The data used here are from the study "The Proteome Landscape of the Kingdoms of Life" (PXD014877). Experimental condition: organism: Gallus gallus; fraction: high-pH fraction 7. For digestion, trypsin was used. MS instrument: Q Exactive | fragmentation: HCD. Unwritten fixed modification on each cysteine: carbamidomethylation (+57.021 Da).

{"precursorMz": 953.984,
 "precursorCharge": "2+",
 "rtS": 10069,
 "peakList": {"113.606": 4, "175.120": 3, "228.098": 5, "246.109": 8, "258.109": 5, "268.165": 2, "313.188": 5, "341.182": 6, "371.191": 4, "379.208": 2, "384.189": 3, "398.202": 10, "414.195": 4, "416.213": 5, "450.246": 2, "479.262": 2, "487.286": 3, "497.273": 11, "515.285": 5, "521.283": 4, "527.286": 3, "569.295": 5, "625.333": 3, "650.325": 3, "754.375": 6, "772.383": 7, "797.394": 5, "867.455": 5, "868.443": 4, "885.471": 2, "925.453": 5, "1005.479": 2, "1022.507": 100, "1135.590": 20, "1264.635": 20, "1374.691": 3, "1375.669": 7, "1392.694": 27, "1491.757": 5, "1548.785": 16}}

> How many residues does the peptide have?
19 residues in total.

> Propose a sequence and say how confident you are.
#1 SGTIGVQELPGAFEAAGFR (99%)

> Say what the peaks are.
175.12  y1 +R
379.21  y3 +GF
450.25  y4 +A
521.28  y5 +A
650.33  y6 +E
797.39  y7 +F
925.45  y9 +GA
1022.51  y10 +P
1135.59  y11 +L
1264.64  y12 +E
1392.69  y13 +Q
1491.76  y14 +V
1548.79  y15 +G
246.11  b3 +SGT
416.21  b5 +IG
515.29  b6 +V
772.38  b8 +QE
885.47  b9 +L
1005.48  y10-NH3
1374.69  y13-H2O
1375.67  y13-NH3
228.10  b3-H2O
341.18  b4-H2O
398.20  b5-H2O
497.27  b6-H2O
625.33  b7-H2O
754.38  b8-H2O
867.46  b9-H2O
487.29  a6
258.11  int(QE)
268.17  int(LPG)
371.19  int(QEL)

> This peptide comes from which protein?
Calpain small subunit (O42134, Gallus gallus), residues 132 to 150.

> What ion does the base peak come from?
Ion: y10. m/z: 1022.507. Corresponds to the last 10 residues (PGAFEAAGFR), charge 1+.

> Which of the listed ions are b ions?
b3, b5, b6, b8 and b9.

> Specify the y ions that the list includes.
y1, y3, y4, y5, y6, y7, y9, y10, y11, y12, y13, y14 and y15.